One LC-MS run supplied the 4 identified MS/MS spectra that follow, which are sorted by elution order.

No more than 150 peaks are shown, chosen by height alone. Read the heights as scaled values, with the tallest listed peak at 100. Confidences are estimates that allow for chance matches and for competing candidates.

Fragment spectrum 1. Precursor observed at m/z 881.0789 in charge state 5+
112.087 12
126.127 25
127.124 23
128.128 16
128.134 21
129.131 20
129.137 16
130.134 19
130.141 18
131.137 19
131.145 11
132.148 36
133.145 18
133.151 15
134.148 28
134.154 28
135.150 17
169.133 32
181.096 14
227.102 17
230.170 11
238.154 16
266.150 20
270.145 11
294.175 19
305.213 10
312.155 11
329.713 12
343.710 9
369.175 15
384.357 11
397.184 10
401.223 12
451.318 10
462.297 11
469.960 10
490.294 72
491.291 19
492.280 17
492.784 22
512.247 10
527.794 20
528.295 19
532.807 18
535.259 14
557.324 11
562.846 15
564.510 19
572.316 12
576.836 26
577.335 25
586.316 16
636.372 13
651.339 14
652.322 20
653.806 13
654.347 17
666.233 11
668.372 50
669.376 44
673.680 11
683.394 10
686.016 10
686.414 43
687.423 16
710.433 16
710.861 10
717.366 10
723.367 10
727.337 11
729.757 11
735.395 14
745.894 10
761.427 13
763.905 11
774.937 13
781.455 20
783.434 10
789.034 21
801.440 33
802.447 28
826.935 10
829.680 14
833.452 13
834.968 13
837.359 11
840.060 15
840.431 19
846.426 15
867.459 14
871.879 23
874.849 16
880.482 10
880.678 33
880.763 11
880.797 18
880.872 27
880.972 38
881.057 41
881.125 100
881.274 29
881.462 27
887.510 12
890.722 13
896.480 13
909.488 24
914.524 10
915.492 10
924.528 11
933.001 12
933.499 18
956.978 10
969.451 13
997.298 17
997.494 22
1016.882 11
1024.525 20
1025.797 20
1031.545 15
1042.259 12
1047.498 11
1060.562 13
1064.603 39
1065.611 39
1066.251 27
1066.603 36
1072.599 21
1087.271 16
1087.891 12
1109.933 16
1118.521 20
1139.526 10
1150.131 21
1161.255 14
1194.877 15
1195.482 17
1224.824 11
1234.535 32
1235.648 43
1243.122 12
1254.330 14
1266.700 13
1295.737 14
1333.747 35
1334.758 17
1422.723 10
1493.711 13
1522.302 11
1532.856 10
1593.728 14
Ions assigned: 112.087: immonium R-NH3 | 126.127: reporter | 127.124: reporter | 128.128: reporter | 128.134: reporter | 129.131: reporter | 129.137: reporter | 130.134: reporter | 130.141: reporter | 131.137: reporter | 131.145: reporter | 132.148: reporter | 133.145: reporter | 133.151: reporter | 134.148: reporter | 134.154: reporter | 135.150: reporter | 266.150: PPA internal | 270.145: APT internal | 305.213: intact tag | 312.155: PVD internal | 462.297: a2 | 490.294: b2 | 512.247: PQQAS internal | 532.807: y10++ | 651.339: y6-NH3 | 668.372: y6 | 669.376: y6 iso1 | 686.414: b4 | 687.423: b4 iso1 | 781.455: y7 | 783.434: b5-H2O | 801.440: b5 | 802.447: b5 iso1 | 880.482: precursor^5 | 880.678: precursor^5 iso1 | 880.872: precursor^5 iso2 | 887.510: PEDLK[TMTpro] internal | 914.524: b6 | 1064.603: y10 | 1065.611: y10 iso1 | 1072.599: b8 | 1333.747: y13 | 1334.758: y13 iso1
Putative IDs: {"[TMTpro]-GQPVDLSAMPPAPEDLK[TMTpro]PQQASQAPTAPSVIPPAVER as its M+3 isotope": "fairly confident, 90%"}

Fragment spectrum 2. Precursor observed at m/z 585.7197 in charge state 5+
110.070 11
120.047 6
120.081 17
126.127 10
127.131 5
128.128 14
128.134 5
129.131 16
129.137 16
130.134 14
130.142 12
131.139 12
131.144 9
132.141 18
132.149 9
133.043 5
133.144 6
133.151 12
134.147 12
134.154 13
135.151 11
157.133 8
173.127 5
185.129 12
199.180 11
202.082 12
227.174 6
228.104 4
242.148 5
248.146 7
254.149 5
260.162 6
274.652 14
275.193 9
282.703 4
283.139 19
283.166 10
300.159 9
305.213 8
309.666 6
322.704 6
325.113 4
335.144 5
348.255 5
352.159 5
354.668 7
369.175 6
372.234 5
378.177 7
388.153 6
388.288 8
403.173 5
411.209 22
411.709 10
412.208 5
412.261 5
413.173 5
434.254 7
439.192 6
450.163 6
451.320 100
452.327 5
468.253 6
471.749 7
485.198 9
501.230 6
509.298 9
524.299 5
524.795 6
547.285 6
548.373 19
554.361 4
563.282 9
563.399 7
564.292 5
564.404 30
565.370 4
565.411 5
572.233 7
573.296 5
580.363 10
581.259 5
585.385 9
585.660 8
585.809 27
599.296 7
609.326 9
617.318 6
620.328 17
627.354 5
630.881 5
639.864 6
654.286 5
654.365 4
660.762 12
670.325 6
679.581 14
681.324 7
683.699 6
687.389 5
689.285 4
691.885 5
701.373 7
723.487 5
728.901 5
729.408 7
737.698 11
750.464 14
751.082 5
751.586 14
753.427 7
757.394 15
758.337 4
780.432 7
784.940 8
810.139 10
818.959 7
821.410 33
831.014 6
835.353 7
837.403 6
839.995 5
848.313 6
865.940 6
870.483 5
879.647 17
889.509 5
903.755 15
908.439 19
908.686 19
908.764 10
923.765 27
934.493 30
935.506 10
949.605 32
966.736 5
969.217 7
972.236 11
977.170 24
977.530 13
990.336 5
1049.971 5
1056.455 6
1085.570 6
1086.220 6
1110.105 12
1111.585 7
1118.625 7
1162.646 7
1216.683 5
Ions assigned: 126.127: reporter | 127.131: reporter | 128.128: reporter | 128.134: reporter | 129.131: reporter | 129.137: reporter | 130.134: reporter | 130.142: reporter | 131.139: reporter | 131.144: reporter | 132.141: reporter | 132.149: reporter | 133.043: immonium C(cam) | 133.144: reporter | 133.151: reporter | 134.147: reporter | 134.154: reporter | 135.151: reporter | 282.703: y2++ | 283.139: PAN internal | 305.213: intact tag | 434.254: b1 | 451.320: y1 | 452.327: y1 iso1 | 485.198: PANSD internal | 564.404: y2 | 565.411: y2 iso1 | 750.464: y4 | 821.410: b4 | 934.493: b5
Putative IDs: {"[TMTpro]-ENC[Carbamidomethyl]LILAVSPANSDLANSDALK[TMTpro] as its M+1 isotope": "fairly confident, 90%"}

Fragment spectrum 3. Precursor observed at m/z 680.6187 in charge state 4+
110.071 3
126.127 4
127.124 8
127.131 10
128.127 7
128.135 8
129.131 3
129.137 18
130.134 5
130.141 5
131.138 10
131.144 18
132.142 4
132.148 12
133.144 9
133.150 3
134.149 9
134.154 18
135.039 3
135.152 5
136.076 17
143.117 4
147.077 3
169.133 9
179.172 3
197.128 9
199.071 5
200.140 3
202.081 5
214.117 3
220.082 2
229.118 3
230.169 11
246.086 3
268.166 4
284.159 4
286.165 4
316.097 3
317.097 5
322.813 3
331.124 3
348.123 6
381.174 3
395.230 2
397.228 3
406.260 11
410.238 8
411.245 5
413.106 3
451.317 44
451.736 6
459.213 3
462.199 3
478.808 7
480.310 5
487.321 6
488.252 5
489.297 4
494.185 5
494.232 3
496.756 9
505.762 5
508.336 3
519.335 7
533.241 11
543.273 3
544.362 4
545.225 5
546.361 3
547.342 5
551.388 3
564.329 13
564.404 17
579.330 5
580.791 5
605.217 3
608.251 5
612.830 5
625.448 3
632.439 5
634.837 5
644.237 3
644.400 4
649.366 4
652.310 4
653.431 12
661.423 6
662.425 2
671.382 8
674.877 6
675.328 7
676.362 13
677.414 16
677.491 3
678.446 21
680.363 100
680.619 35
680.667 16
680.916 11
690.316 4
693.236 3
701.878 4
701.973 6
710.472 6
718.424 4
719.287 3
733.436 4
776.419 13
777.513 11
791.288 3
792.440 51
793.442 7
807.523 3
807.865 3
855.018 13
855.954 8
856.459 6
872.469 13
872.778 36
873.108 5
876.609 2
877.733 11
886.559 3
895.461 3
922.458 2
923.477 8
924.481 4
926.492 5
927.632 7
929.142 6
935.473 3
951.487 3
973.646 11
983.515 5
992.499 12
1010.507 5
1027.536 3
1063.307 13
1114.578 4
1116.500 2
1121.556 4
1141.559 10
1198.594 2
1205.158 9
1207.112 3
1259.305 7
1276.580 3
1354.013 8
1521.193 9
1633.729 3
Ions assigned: 126.127: reporter | 127.124: reporter | 127.131: reporter | 128.127: reporter | 128.135: reporter | 129.131: reporter | 129.137: reporter | 130.134: reporter | 130.141: reporter | 131.138: reporter | 131.144: reporter | 132.142: reporter | 132.148: reporter | 133.144: reporter | 133.150: reporter | 134.149: reporter | 134.154: reporter | 135.152: reporter | 136.076: immonium Y | 331.124: NSE internal | 348.123: MSE internal | 406.260: b1 | 410.238: PVVN internal | 451.317: y1 | 478.808: y6-NH3++ | 487.321: y6++ | 489.297: b2-H2O | 494.185: SEYN internal | 564.329: b3 | 564.404: y2 | 661.423: y3-NH3 | 662.425: y3-NH3 iso1 | 677.414: b4 | 678.446: y3 | 680.363: precursor++++ | 680.619: precursor++++ iso1 | 777.513: y4 | 792.440: b5 | 793.442: b5 iso1 | 923.477: b6 | 924.481: b6 iso1 | 992.499: b7-H2O | 1010.507: b7
Putative IDs: {"[TMTpro]-TTGLDMSEYNSEIPVVNLK[TMTpro] as its M+1 isotope": "confident, 99%"}

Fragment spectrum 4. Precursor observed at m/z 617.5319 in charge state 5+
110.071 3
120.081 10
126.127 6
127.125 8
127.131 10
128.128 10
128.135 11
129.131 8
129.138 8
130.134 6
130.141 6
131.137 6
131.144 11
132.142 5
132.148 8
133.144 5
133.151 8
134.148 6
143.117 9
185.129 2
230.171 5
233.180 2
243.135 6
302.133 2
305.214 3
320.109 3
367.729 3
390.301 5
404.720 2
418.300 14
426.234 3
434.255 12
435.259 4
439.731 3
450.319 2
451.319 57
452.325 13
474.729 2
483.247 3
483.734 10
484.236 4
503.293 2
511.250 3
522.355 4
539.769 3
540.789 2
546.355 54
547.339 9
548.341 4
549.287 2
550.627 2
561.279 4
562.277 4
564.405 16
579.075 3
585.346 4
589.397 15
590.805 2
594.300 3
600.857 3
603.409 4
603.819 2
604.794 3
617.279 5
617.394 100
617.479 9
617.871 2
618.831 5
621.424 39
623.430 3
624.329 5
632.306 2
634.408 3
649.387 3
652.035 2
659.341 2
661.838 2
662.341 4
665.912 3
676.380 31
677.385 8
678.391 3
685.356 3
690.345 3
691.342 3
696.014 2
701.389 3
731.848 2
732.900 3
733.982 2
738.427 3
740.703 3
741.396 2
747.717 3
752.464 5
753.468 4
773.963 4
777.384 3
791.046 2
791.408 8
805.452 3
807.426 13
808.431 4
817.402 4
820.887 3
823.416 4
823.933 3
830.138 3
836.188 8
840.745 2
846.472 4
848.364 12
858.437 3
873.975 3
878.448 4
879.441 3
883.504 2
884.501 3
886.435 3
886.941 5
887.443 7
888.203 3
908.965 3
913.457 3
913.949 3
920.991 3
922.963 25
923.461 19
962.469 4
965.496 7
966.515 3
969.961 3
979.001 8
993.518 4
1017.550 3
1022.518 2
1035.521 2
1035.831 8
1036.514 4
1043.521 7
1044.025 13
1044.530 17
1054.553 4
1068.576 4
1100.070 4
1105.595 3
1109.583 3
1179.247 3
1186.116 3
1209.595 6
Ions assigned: 126.127: reporter | 127.125: reporter | 127.131: reporter | 128.128: reporter | 128.135: reporter | 129.131: reporter | 129.138: reporter | 130.134: reporter | 130.141: reporter | 131.137: reporter | 131.144: reporter | 132.142: reporter | 132.148: reporter | 133.144: reporter | 133.151: reporter | 134.148: reporter | 305.214: intact tag | 320.109: MMG internal | 434.255: b1 | 435.259: b1 iso1 | 451.319: y1 | 452.325: y1 iso1 | 547.339: b2 | 548.341: b2 iso1 | 564.405: y2 | 621.424: y3 | 676.380: b3 | 677.385: b3 iso1 | 678.391: b3 iso2 | 690.345: b9++ | 752.464: y4 | 753.468: y4 iso1 | 807.426: b4 | 808.431: b4 iso1 | 878.448: b5 | 883.504: y5 | 884.501: y5 iso1 | 886.941: b13++ | 887.443: b13++ iso1 | 913.457: b14-H2O++ | 965.496: b6 | 979.001: b15++ | 1043.521: b16++ | 1044.025: b16++ iso1 | 1044.530: b16++ iso2 | 1100.070: b17++
Putative IDs: {"[TMTpro]-EIEMASEERPPAQALEIMMGLK[TMTpro] as its M+2 isotope": "confident, 99%"}

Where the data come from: The sample analysed here came from Homo sapiens. The digestion used trypsin. Precursors were fragmented using HCD; instrument: Orbitrap Astral.